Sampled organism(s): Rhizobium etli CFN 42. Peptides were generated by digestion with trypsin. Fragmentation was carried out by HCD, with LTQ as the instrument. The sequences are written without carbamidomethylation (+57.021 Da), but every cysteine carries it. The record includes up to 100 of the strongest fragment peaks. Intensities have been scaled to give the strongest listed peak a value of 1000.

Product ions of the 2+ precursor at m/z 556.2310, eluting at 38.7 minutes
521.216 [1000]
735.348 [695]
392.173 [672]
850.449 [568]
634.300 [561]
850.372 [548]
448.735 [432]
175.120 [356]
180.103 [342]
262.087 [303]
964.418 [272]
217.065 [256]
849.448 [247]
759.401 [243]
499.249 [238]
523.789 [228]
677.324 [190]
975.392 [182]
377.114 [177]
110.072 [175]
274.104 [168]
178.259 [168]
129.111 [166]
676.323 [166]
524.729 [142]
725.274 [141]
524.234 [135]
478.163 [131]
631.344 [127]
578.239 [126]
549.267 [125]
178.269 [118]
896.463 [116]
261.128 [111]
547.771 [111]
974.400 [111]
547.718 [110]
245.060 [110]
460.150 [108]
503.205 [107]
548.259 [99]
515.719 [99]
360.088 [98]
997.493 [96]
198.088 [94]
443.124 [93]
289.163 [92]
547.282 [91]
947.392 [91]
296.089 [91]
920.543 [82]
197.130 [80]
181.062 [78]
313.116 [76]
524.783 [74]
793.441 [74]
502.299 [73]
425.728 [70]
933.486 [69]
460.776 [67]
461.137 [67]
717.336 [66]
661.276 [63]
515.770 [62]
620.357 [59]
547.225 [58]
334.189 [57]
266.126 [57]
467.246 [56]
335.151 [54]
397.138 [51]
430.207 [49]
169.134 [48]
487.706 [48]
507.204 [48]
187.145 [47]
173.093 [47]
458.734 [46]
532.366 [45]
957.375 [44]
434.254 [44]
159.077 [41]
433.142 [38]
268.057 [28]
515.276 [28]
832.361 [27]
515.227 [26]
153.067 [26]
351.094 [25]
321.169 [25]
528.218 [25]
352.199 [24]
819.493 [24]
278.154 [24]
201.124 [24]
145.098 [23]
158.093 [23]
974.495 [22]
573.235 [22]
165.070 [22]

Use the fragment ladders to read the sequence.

Precursor: m/z 556.2310; charge: 2+; neutral mass: 1110.447 Da.

Starting from water plus a proton (19.018), the y series reads from the C-terminus:
y1 175.120: +156.102 = R
y2 335.151: +160.031 = C(+57.02)
y3 392.173: +57.022 = G
y4 521.216: +129.043 = E
y5 634.300: +113.084 = L/I
y6 735.348: +101.048 = T
y7 850.372: +115.024 = D
y8 964.418: +114.046 = N
Gap from the last y ion to MH+: 147.04 = M(+15.99)

Here is the b series, read from the N-terminus and starting from a proton (1.007):
b2 262.087: +261.080 = perhaps C(+57.02) + T, or M(+15.99) + N (order unknown)
b3 377.114: +115.027 = D
b4 478.163: +101.049 = T

This spectrum was matched to M[Oxidation]NDTIEGCR, which has a computed mass of 1110.443 Da. The ladders do not distinguish L from I.

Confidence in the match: high, 99%
Fragment ions:
- 158.09: y1-17
- 175.12: y1
- 198.09: b2-64
- 245.06: b2-17
- 262.09: b2
- 313.12: b3-64
- 335.15: y2
- 360.09: b3-17
- 377.11: b3
- 392.17: y3
- 460.15: b4-18
- 461.14: b4-17
- 478.16: b4
- 503.21: y4-18
- 521.22: y4
- 524.23: parent-64(2+)
- 547.23: parent-18(2+)
- 547.72: parent-17(2+)
- 573.24: b5-18
- 634.30: y5
- 717.34: y6-18
- 735.35: y6
- 832.36: y7-18
- 850.37: y7
- 947.39: y8-17
- 964.42: y8